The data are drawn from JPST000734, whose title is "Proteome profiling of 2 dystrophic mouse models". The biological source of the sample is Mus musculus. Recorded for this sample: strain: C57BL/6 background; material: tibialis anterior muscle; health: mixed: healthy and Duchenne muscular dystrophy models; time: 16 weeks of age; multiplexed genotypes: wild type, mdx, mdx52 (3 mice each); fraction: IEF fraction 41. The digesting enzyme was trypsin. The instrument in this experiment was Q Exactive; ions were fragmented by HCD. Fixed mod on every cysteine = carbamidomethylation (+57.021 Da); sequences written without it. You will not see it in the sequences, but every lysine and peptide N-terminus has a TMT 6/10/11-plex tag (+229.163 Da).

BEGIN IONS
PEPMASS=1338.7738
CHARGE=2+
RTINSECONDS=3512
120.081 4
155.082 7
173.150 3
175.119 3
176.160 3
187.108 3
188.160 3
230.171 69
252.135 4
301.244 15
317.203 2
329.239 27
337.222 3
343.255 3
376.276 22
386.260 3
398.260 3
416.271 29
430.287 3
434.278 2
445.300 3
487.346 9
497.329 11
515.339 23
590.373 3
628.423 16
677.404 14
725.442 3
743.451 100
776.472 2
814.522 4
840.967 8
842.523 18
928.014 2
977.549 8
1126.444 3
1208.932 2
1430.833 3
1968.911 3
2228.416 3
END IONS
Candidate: VSVLDVPGPPGPIEISNVSAE(+14.02)K (90%)
Elemental formula: C115[13C]8H204N26[15N]2O37
Mass error: +6.7 ppm
Explained intensity: 89%
Bonds covered: 12 of 21
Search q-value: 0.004
Species: Mus musculus
Measured neutral mass: 2675.533 Da
Order taken from the database: P7-G8, P9-I15, S16-N17, A20-E21
Peaks accounted for:
743.451,b_5
230.171,tag ion
416.271,b_2
329.239,b_1
515.339,b_3
376.276,y_1
842.523,b_6
628.423,b_4
301.244,a_1
677.404,y_4
497.329,b_3-H2O
487.346,a_3
977.549,y_7
840.967,y_14(2+)
155.082,internal PG
252.135,internal PGP
814.522,a_6
725.442,b_5-H2O
590.373,y_3
187.108,internal SV
398.260,b_2-H2O
776.472,y_5